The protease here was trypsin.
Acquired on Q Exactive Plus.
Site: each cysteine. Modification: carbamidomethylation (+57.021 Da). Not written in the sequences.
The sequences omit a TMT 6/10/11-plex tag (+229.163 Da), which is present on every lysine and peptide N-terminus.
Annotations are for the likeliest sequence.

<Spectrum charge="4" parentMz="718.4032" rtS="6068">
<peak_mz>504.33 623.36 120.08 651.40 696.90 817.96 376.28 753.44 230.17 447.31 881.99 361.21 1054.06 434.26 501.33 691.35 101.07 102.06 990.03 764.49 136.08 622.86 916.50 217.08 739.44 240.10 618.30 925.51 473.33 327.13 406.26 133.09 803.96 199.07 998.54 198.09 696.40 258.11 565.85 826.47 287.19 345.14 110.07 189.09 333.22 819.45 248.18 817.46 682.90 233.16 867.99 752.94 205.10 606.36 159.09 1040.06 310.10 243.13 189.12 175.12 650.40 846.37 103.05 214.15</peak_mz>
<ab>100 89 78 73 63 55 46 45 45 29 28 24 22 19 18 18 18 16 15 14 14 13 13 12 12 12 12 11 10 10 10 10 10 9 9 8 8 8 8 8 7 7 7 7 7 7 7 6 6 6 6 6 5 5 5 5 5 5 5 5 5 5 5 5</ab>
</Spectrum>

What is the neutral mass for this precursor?
M = (m/z − 1.00728) × 4 = 2869.584 Da.

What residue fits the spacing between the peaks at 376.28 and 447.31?
The distance between the peaks is 71.03, which fits the residue mass of alanine (A), 71.04.

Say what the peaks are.
376.28 is y1+ | 447.31 is y2+ | 504.33 is y3+ | 651.40 is y4+ | 764.49 is y5+ | 287.19 is b1+ | 434.26 is b2+ | 501.33 is b5++ | 565.85 is b6++ | 623.36 is b7++ | 696.90 is b8++ | 753.44 is b9++ | 817.96 is b10++ | 881.99 is b11++ | 925.51 is b12++ | 990.03 is b13++ | 1054.06 is b14++ | 916.50 is b12-H2O++ | 406.26 is a2+ | 189.09 is internal SE-CO | 199.07 is internal SE-H2O | 205.10 is internal FG | 217.08 is internal SE | 243.13 is internal LE | 327.13 is internal EQS-H2O | 345.14 is internal EQS | 101.07 is imm(Q) | 102.06 is imm(E) | 120.08 is imm(F) | 230.17 is tag ion

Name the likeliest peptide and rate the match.
GFPIKEDFLEQSEQLFGAK - confident